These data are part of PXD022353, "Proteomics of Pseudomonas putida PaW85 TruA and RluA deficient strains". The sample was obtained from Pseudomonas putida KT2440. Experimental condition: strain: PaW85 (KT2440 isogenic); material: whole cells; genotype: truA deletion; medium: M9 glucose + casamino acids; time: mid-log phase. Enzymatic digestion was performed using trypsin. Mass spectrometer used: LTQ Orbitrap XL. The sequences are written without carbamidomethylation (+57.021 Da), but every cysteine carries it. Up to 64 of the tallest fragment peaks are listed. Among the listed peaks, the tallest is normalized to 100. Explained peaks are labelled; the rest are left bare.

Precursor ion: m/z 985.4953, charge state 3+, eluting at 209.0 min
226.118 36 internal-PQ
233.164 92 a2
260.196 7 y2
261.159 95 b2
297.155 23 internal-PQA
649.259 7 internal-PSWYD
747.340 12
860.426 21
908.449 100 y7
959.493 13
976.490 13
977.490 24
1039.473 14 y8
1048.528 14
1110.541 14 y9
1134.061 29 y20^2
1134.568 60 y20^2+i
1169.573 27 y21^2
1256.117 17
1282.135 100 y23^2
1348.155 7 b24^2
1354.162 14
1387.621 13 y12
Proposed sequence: FIMPQAPTRPVTIN(deam)GGYAMPSWYDIK
Match probability: 80%